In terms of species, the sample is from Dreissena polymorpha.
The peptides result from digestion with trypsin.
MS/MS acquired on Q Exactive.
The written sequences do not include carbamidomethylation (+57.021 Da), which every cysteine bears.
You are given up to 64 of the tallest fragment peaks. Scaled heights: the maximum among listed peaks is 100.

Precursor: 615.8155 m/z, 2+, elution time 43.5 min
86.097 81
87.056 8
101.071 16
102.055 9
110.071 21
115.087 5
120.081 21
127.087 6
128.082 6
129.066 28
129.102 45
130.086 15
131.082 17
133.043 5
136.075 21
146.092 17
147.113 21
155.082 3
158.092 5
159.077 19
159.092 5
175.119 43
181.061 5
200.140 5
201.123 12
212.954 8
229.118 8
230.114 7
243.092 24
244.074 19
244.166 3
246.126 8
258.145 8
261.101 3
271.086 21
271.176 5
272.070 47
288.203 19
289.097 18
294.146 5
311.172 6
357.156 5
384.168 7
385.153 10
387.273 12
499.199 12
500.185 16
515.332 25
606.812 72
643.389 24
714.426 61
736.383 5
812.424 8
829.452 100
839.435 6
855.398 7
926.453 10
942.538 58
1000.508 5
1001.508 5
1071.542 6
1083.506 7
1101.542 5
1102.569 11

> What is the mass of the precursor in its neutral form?
Multiplying (m/z − 1.00728) by 2 gives a neutral mass of 1229.616 Da.

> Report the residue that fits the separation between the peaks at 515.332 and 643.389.
Gap: 128.057 | Match: glutamine (Q) | Residue mass: 128.059

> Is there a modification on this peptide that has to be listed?
No, nothing to report.

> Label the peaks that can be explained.
| m/z | ion |
|---|---|
| 86.097 | Imm-L/I |
| 101.071 | a1 |
| 133.043 | Imm-C(cam) |
| 158.092 | y1-17 |
| 175.119 | y1 |
| 201.123 | internal ID-28 |
| 229.118 | internal ID |
| 261.101 | a2 |
| 271.086 | b2-18 |
| 271.176 | y2-17 |
| 272.070 | b2-17 |
| 288.203 | y2 |
| 289.097 | b2 |
| 384.168 | b3-18 |
| 385.153 | b3-17 |
| 387.273 | y3 |
| 499.199 | b4-18 |
| 500.185 | b4-17 |
| 515.332 | y4 |
| 606.812 | p-18^2+ |
| 643.389 | y5 |
| 714.426 | y6 |
| 812.424 | y7-17 |
| 829.452 | y7 |
| 942.538 | y8 |
| 1102.569 | y9 |

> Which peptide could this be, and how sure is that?
QCIDAQQVLR
P(correct): 0.99

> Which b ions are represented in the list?
b2.